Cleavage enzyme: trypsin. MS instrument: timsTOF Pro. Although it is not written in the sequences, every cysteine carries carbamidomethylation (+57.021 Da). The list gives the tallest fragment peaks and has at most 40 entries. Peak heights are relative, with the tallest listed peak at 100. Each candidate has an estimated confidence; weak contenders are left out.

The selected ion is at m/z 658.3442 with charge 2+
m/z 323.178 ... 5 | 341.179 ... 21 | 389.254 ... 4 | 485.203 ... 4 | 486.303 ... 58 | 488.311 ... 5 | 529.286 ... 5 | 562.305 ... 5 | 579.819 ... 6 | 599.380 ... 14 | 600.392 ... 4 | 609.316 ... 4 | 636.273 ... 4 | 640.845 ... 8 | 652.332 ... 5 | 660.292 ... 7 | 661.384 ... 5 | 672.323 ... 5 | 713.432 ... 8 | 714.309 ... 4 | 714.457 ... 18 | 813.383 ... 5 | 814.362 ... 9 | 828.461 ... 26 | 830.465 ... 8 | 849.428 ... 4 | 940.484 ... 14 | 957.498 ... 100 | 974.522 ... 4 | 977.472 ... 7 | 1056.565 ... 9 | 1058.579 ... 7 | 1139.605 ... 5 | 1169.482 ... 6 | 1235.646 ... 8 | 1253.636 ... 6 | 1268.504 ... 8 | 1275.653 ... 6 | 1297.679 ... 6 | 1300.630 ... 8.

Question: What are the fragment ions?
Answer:
m/z 957.498: y8
m/z 486.303: y4
m/z 828.461: y7
m/z 341.179: b4-18
m/z 940.484: y8-17
m/z 599.380: y5
m/z 1056.565: y9
m/z 713.432: y6
m/z 1139.605: y10-18
m/z 389.254: y3

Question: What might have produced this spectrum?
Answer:
- GTTVEDNLPITR (confident)

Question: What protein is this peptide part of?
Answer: Nicotinamide riboside transporter PnuC (SAMN05444388_101346, A0A1M5GC04), residues 85 to 96.

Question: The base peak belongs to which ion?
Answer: The ion y8 gives the peak at m/z 957.498; it corresponds to the last 8 residues (EDNLPITR), charge 1+.